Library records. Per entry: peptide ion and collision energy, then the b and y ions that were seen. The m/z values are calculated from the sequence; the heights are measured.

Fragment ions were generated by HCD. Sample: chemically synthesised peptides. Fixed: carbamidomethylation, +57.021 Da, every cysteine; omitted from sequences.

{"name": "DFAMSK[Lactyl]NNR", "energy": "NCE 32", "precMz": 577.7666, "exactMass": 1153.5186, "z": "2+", "msms": [[263.103, 89, "b2"], [289.162, 6, "y2"], [302.164, 1, "y4(2+)"], [334.140, 42, "b3"], [345.680, 2, "y5(2+)"], [403.205, 16, "y3"], [411.200, 9, "y6(2+)"], [446.719, 1, "y7(2+)"], [465.180, 2, "b4"], [490.711, 1, "b8(2+)"], [520.253, 2, "y8(2+)"], [603.321, 22, "y4"], [690.353, 100, "y5"], [821.393, 62, "y6"], [892.431, 58, "y7"], [1039.499, 1, "y8"]]}

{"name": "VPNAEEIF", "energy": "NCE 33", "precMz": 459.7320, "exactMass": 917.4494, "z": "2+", "msms": [[166.086, 100, "y1"], [197.128, 9, "b2"], [279.170, 4, "y2"], [311.171, 6, "b3"], [382.208, 12, "b4"], [511.251, 25, "b5"], [640.294, 51, "b6"]]}

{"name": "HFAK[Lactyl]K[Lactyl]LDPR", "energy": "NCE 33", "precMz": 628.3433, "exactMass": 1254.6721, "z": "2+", "msms": [[175.119, 12, "y1"], [272.172, 100, "y2"], [285.135, 14, "b2"], [356.172, 3, "b3"], [556.288, 5, "b4"], [700.399, 3, "y5"], [756.404, 6, "b5"], [869.488, 2, "b6"], [900.515, 2, "y6"], [971.552, 9, "y7"], [984.515, 30, "b7"], [1118.620, 6, "y8"]]}

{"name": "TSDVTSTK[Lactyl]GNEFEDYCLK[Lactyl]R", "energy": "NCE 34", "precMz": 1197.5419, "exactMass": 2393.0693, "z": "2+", "msms": [[175.119, 60, "y1"], [304.114, 100, "b3"], [375.235, 31, "y2"], [403.182, 29, "b4"], [488.319, 14, "y3"], [504.230, 22, "b5"], [1502.658, 47, "y11"]]}

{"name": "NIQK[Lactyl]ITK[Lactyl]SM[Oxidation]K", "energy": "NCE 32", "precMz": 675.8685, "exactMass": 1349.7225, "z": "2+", "msms": [[147.113, 70, "y1"], [228.134, 67, "b2"], [294.148, 27, "y2"], [356.193, 35, "b3"], [381.180, 62, "y3"], [385.724, 8, "b6(2+)"], [498.276, 7, "y7(2+)"], [529.298, 17, "b8(2+)"], [556.309, 37, "b4"], [562.305, 14, "y8(2+)"], [581.296, 29, "y4"], [682.344, 97, "y5"], [770.441, 14, "b6"], [795.428, 100, "y6"], [970.557, 2, "b7"], [995.544, 61, "y7"], [1123.603, 29, "y8"]]}